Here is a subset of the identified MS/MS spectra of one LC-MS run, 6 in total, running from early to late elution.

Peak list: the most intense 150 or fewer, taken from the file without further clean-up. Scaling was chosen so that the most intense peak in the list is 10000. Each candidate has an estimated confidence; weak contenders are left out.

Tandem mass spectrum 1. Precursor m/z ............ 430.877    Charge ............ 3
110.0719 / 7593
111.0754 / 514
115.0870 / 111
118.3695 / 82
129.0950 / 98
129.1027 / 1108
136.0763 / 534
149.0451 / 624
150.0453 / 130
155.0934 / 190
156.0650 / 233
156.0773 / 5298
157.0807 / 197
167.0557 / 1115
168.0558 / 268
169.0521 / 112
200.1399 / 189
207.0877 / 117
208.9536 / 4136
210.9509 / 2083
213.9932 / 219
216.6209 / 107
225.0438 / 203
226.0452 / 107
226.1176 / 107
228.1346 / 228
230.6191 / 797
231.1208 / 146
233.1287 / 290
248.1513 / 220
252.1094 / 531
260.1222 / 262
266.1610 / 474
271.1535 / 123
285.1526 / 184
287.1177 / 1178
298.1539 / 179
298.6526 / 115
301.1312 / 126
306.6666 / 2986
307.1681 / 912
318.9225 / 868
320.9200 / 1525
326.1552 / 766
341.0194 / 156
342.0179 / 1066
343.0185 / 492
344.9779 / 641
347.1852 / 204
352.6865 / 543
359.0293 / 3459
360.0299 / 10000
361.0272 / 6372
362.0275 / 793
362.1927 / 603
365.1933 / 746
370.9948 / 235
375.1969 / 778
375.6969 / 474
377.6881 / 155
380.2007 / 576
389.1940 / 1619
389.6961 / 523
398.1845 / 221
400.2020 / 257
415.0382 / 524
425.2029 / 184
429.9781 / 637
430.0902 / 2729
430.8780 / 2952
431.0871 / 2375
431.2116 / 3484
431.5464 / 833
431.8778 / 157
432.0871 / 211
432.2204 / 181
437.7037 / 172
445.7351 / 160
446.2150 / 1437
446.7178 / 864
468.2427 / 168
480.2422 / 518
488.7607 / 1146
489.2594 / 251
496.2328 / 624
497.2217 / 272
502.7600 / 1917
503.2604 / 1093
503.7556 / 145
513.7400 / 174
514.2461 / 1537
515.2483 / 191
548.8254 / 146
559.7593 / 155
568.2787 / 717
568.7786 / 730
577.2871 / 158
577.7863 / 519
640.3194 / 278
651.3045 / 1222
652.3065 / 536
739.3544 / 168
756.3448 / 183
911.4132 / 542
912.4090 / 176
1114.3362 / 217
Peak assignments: y1 = 156.0773 | y2 = 287.1177 | y3 = 400.2020 | y4 = 514.2461 | y5 = 651.3045 | y5^2 = 326.1552 | y7 = 911.4132 | y9^2 = 577.2871 | b2 = 266.1610 | b3 = 380.2007 | b5 = 640.3194 | b6^2 = 389.1940 | b7^2 = 446.2150 | b8^2 = 502.7600 | b9^2 = 568.2787 | y4-H2O = 496.2328 | y4-NH3 = 497.2217 | b2-H2O = 248.1513 | b3-H2O = 362.1927 | b4-NH3^2 = 230.6191 | b7-NH3^2 = 437.7037 | b9-NH3^2 = 559.7593 | precursor-NH3^3 = 425.2029 | precursor^3 = 430.8780 | internal HNL = 365.1933 | internal PYH = 398.1845 | internal KNPY = 503.2604 | H immonium = 110.0719 | Y immonium = 136.0763 | H immonium M+1 = 111.0754 | y1 M+1 = 157.0807 | b4-NH3^2 M+1 = 231.1208 | b6^2 M+1 = 389.6961 | precursor^3 M+1 = 431.2116 | precursor^3 M+2 = 431.5464 | precursor^3 M+3 = 431.8778 | b7^2 M+1 = 446.7178 | y4 M+1 = 515.2483 | b9^2 M+1 = 568.7786 | y5 M+1 = 652.3065 | y7 M+1 = 912.4090
Candidates, best first:
1. HKNPYHNLMH, secure, 99%
Bond coverage: 8 of 9

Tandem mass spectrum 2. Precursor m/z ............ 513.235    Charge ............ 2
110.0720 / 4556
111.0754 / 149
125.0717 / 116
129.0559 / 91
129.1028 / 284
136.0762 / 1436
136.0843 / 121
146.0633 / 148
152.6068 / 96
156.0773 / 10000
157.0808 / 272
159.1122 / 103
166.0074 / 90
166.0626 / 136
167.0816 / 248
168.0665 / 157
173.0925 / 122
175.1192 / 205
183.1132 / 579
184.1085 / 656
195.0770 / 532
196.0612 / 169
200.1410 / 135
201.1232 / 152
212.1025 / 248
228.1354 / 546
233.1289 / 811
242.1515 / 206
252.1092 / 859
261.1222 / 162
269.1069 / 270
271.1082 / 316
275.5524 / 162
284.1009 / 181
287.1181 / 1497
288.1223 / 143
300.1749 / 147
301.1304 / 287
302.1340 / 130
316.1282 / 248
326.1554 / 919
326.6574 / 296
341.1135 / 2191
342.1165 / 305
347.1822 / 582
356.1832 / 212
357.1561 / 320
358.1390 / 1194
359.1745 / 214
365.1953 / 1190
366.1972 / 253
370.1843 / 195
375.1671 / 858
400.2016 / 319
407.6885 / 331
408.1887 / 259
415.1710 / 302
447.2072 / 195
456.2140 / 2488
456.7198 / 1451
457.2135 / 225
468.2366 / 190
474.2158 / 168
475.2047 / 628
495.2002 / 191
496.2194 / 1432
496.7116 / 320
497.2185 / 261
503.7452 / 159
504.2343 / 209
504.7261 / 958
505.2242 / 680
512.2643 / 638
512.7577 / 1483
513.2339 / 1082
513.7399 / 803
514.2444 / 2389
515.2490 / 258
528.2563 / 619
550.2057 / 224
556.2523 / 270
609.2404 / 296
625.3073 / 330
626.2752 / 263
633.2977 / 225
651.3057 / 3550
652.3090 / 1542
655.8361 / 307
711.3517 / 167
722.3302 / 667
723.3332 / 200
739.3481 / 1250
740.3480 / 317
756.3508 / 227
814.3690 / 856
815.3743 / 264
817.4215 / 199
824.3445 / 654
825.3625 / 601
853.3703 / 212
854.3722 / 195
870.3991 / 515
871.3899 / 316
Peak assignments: y1 = 156.0773 | y2 = 287.1181 | y3 = 400.2016 | y5 = 651.3057 | y5^2 = 326.1554 | y6 = 814.3690 | y6^2 = 407.6885 | y7^2 = 456.2140 | b2 = 212.1025 | b3 = 375.1671 | b5 = 626.2752 | b6 = 739.3481 | b6^2 = 370.1843 | b7 = 870.3991 | y2-H2O = 269.1069 | b2-NH3 = 195.0770 | b3-H2O = 357.1561 | b3-NH3 = 358.1390 | b4-NH3 = 495.2002 | b5-NH3 = 609.2404 | b6-NH3 = 722.3302 | b7-NH3 = 853.3703 | a2 = 184.1085 | precursor-H2O^2 = 504.2343 | precursor-NH3^2 = 504.7261 | precursor^2 = 513.2339 | internal NL-CO = 200.1410 | internal NL = 228.1354 | internal PY-CO = 233.1289 | internal HN = 252.1092 | internal PY = 261.1222 | internal YH = 301.1304 | internal NLM = 359.1745 | internal HNL = 365.1953 | internal YHN = 415.1710 | internal YHNL = 528.2563 | internal PYHNL = 625.3073 | internal PYHNLM = 756.3508 | H immonium = 110.0720 | Y immonium = 136.0762 | H immonium M+1 = 111.0754 | y1 M+1 = 157.0808 | y2 M+1 = 288.1223 | internal YH M+1 = 302.1340 | y5^2 M+1 = 326.6574 | internal HNL M+1 = 366.1972 | y6^2 M+1 = 408.1887 | y7^2 M+1 = 456.7198 | precursor-NH3^2 M+1 = 505.2242 | precursor^2 M+1 = 513.7399 | y5 M+1 = 652.3090 | b6-NH3 M+1 = 723.3332 | b6 M+1 = 740.3480 | y6 M+1 = 815.3743 | b7-NH3 M+1 = 854.3722
Candidates, best first:
1. NPYHNLMH, secure, 99%
Bond coverage: 6 of 7

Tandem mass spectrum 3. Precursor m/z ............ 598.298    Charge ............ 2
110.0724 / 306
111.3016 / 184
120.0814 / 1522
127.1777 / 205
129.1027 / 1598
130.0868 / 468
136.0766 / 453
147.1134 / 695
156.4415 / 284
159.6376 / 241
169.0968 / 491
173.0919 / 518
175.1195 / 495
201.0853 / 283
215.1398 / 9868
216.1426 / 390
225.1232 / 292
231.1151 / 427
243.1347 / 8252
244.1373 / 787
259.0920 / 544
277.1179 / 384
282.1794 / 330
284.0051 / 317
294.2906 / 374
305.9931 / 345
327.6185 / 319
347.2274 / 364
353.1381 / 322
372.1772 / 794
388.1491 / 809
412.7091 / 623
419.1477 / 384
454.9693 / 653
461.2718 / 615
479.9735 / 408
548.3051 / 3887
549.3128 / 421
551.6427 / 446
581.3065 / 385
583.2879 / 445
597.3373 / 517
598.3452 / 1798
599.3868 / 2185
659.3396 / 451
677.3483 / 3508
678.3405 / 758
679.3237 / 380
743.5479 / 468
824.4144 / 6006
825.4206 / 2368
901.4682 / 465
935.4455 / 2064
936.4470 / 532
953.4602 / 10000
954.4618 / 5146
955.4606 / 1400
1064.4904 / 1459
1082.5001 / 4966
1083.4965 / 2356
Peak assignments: y1 = 147.1134 | y3 = 347.2274 | y4 = 461.2718 | y5 = 548.3051 | y6 = 677.3483 | y7 = 824.4144 | y7^2 = 412.7091 | y8 = 953.4602 | y9 = 1082.5001 | b2 = 243.1347 | b3 = 372.1772 | y1-H2O = 129.1027 | y1-NH3 = 130.0868 | y6-H2O = 659.3396 | y8-H2O = 935.4455 | y9-H2O = 1064.4904 | b2-H2O = 225.1232 | a2 = 215.1398 | internal EE = 259.0920 | internal EF = 277.1179 | F immonium = 120.0814 | a2 M+1 = 216.1426 | b2 M+1 = 244.1373 | y5 M+1 = 549.3128 | y7 M+1 = 825.4206 | y8-H2O M+1 = 936.4470 | y8 M+1 = 954.4618 | y8 M+2 = 955.4606 | y9 M+1 = 1083.4965
Candidates, best first:
1. IEEFESNSLK, secure, 99%
Bond coverage: 8 of 9

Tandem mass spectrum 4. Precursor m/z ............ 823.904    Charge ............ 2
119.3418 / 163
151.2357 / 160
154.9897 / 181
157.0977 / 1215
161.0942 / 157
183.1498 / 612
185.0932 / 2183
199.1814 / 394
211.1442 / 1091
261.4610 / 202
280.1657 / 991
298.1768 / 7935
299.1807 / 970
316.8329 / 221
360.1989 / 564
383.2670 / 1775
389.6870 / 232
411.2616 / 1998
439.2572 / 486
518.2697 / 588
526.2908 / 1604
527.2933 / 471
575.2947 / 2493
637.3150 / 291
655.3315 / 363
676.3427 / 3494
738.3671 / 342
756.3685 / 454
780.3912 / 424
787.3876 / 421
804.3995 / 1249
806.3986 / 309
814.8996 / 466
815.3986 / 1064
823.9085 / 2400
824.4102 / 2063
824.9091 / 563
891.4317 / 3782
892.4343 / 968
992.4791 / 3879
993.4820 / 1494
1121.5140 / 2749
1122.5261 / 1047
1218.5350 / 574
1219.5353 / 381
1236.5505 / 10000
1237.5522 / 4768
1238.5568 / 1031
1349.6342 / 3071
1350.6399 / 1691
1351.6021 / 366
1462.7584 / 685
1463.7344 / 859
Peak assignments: y3 = 360.1989 | y5 = 518.2697 | y6 = 575.2947 | y7 = 676.3427 | y8 = 804.3995 | y9 = 891.4317 | y10 = 992.4791 | y11 = 1121.5140 | y12 = 1236.5505 | y13 = 1349.6342 | y15^2 = 780.3912 | b2 = 185.0932 | b3 = 298.1768 | b4 = 411.2616 | b5 = 526.2908 | b6 = 655.3315 | y12-H2O = 1218.5350 | b3-H2O = 280.1657 | b6-H2O = 637.3150 | b7-H2O = 738.3671 | a2 = 157.0977 | a4 = 383.2670 | precursor-H2O^2 = 814.8996 | precursor-NH3^2 = 815.3986 | precursor^2 = 823.9085 | internal PL-CO = 183.1498 | internal PL = 211.1442 | internal PLID = 439.2572 | b3 M+1 = 299.1807 | b5 M+1 = 527.2933 | precursor^2 M+1 = 824.4102 | precursor^2 M+2 = 824.9091 | y9 M+1 = 892.4343 | y10 M+1 = 993.4820 | y11 M+1 = 1122.5261 | y12-H2O M+1 = 1219.5353 | y12 M+1 = 1237.5522 | y12 M+2 = 1238.5568 | y13 M+1 = 1350.6399
Candidates, best first:
1. SPLIDETSQTGGTGQR, secure, 99%
Bond coverage: 12 of 15

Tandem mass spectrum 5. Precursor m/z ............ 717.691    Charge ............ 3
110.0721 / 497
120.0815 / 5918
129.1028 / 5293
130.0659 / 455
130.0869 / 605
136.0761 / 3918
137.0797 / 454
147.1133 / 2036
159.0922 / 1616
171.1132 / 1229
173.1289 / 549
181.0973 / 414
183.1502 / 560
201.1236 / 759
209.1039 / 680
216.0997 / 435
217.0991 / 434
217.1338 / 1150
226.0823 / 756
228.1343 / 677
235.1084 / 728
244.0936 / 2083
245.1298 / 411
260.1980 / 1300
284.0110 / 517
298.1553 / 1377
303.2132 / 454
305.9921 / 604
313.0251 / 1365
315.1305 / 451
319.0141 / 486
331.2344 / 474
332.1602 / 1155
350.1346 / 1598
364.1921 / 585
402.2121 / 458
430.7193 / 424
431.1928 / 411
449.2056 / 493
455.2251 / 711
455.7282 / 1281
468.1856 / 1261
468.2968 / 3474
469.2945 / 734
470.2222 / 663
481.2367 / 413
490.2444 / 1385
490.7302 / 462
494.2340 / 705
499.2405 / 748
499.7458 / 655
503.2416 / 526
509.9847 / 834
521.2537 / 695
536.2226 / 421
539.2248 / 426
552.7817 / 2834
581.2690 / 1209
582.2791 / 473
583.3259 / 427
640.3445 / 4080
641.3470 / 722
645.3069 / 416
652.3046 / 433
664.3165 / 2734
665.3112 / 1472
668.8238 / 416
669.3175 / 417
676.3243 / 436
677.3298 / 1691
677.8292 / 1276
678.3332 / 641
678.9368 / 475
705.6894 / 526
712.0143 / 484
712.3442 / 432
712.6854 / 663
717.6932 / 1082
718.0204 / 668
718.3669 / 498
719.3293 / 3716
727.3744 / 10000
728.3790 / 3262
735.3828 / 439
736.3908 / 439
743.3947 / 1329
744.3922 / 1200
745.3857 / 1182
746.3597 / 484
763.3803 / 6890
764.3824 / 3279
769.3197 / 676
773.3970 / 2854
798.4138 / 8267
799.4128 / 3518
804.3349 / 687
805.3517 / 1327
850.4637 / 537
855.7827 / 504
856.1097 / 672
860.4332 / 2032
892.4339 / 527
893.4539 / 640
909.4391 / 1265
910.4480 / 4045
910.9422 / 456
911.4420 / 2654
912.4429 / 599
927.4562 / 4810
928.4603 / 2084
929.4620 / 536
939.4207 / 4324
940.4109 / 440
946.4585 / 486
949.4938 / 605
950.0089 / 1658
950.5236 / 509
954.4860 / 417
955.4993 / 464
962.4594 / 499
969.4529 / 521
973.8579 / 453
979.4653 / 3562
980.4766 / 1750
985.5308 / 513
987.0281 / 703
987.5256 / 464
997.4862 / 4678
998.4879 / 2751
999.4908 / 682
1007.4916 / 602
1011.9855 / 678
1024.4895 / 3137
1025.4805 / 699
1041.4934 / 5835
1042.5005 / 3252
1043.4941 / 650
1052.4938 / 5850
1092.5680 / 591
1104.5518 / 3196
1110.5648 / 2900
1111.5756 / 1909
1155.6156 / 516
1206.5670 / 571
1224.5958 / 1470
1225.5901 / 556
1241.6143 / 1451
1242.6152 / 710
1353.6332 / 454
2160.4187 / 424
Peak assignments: y1 = 147.1133 | y2 = 260.1980 | y3 = 331.2344 | y4 = 468.2968 | y5 = 583.3259 | y6 = 640.3445 | y7 = 727.3744 | y7^2 = 364.1921 | y8 = 798.4138 | y9 = 927.4562 | y10 = 1041.4934 | y10^2 = 521.2537 | y12 = 1241.6143 | y18^2 = 1011.9855 | b3 = 402.2121 | b5 = 664.3165 | b6 = 763.3803 | b7 = 910.4480 | b7^2 = 455.7282 | b8 = 997.4862 | b8^2 = 499.2405 | b9 = 1110.5648 | b11^2 = 677.3298 | y1-H2O = 129.1028 | y1-NH3 = 130.0869 | y9-H2O = 909.4391 | y9-H2O^2 = 455.2251 | y14-H2O^2 = 735.3828 | b2-NH3 = 298.1553 | b6-NH3 = 746.3597 | b7-H2O = 892.4339 | b8-H2O = 979.4653 | b8-H2O^2 = 490.2444 | b8-NH3^2 = 490.7302 | precursor-NH3^3 = 712.0143 | precursor^3 = 717.6932 | internal SL-CO = 173.1289 | internal SL = 201.1236 | internal HA = 209.1039 | internal ASG = 216.0997 | internal SF-H2O = 217.0991 | internal NE-H2O = 226.0823 | internal LN = 228.1343 | internal SF = 235.1084 | internal NE = 244.0936 | internal NEA = 315.1305 | internal SFD = 350.1346 | internal SFDV = 449.2056 | H immonium = 110.0721 | F immonium = 120.0815 | W immonium = 159.0922 | b8^2 M+1 = 499.7458 | y6 M+1 = 641.3470 | b11^2 M+1 = 677.8292 | b11^2 M+2 = 678.3332 | precursor-NH3^3 M+1 = 712.3442 | y7 M+1 = 728.3790 | b6 M+1 = 764.3824 | y8 M+1 = 799.4128 | y9 M+1 = 928.4603 | y9 M+2 = 929.4620 | b8-H2O M+1 = 980.4766 | b8 M+1 = 998.4879 | b8 M+2 = 999.4908 | y10 M+1 = 1042.5005 | b9 M+1 = 1111.5756 | y12 M+1 = 1242.6152
Candidates, best first:
1. KWSFDVFSLNEASGDHALK, secure, 99%
Bond coverage: 16 of 18

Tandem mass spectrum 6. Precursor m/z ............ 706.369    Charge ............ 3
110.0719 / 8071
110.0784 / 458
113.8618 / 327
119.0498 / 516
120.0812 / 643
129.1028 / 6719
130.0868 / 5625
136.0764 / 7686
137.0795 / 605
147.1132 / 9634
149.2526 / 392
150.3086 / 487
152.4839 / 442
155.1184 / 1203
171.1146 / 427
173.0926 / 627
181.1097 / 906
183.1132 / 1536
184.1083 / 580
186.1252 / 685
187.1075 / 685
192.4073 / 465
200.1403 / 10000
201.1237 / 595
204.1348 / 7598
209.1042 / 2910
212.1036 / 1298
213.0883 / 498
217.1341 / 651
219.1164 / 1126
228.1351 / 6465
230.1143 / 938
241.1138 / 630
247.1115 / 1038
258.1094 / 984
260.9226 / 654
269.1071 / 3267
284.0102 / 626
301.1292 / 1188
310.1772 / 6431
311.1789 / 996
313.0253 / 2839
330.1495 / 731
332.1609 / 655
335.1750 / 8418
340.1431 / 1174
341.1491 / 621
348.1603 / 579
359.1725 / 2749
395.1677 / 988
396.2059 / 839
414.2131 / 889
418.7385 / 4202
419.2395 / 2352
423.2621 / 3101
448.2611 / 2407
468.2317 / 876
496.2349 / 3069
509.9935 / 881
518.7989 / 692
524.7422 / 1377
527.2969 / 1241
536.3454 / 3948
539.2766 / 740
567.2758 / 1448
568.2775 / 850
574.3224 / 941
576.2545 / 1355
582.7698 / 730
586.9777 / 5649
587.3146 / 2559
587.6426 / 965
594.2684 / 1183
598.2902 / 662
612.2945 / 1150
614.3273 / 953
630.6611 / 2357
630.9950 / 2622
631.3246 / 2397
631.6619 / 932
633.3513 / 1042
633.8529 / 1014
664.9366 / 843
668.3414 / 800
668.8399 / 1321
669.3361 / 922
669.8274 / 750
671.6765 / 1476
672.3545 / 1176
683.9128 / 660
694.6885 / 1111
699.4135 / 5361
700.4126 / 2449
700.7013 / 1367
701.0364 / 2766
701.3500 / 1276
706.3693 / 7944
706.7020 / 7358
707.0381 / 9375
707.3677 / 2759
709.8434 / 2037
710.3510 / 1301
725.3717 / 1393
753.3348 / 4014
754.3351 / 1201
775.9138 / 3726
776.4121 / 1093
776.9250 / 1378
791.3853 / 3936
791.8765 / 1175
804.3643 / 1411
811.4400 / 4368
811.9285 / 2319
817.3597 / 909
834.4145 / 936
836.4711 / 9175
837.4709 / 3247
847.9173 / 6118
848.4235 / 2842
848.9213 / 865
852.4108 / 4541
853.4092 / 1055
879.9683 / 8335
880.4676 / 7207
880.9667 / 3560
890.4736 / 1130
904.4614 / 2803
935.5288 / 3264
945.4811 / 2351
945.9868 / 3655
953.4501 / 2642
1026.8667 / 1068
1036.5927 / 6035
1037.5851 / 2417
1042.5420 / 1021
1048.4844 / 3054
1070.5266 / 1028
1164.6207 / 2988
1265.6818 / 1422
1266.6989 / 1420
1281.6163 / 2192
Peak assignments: y1 = 147.1132 | y2 = 310.1772 | y3 = 423.2621 | y4 = 536.3454 | y5 = 699.4135 | y6 = 836.4711 | y6^2 = 418.7385 | y7 = 935.5288 | y8 = 1036.5927 | y8^2 = 518.7989 | y9 = 1164.6207 | y10 = 1265.6818 | y10^2 = 633.3513 | y13^2 = 775.9138 | y14^2 = 811.4400 | y15^2 = 879.9683 | y15^3 = 586.9777 | y16^2 = 945.4811 | y16^3 = 630.6611 | b2 = 228.1351 | b3 = 359.1725 | b4 = 496.2349 | b5 = 567.2758 | b7 = 753.3348 | b8 = 852.4108 | b9 = 953.4501 | b12 = 1281.6163 | b13^2 = 709.8434 | b14^2 = 791.3853 | b15^2 = 847.9173 | b16^2 = 904.4614 | y1-H2O = 129.1028 | y1-NH3 = 130.0868 | y9-NH3^2 = 574.3224 | b9-H2O^2 = 468.2317 | b11-H2O^2 = 582.7698 | a2 = 200.1403 | a5 = 539.2766 | precursor-NH3^3 = 700.7013 | precursor^3 = 706.3693 | internal HA-CO = 181.1097 | internal VT-H2O = 183.1132 | internal VT = 201.1237 | internal HA = 209.1042 | internal TQ-H2O = 212.1036 | internal TQ = 230.1143 | internal MH-CO = 241.1138 | internal AAD = 258.1094 | internal MH = 269.1071 | internal HY = 301.1292 | internal MHA = 340.1431 | internal HAAD = 395.1677 | internal HYL = 414.2131 | internal HYLL = 527.2969 | H immonium = 110.0719 | Y immonium = 136.0764 | Y immonium M+1 = 137.0795 | y2 M+1 = 311.1789 | internal MHA M+1 = 341.1491 | y6^2 M+1 = 419.2395 | b5 M+1 = 568.2775 | y15^3 M+1 = 587.3146 | y16^3 M+1 = 630.9950 | y16^3 M+2 = 631.3246 | y16^3 M+3 = 631.6619 | y10^2 M+1 = 633.8529 | y5 M+1 = 700.4126 | precursor-NH3^3 M+1 = 701.0364 | precursor^3 M+1 = 706.7020 | precursor^3 M+2 = 707.0381 | precursor^3 M+3 = 707.3677 | b13^2 M+1 = 710.3510 | b7 M+1 = 754.3351 | y13^2 M+1 = 776.4121 | y6 M+1 = 837.4709 | b15^2 M+1 = 848.4235 | b15^2 M+2 = 848.9213 | b8 M+1 = 853.4092 | y15^2 M+1 = 880.4676 | y15^2 M+2 = 880.9667 | y16^2 M+1 = 945.9868
Candidates, best first:
1. NLMHAADVTQTVHYLLYK, secure, 99%
Bond coverage: 15 of 17

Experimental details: Taxon: Homo sapiens. MS/MS fragmentation: HCD.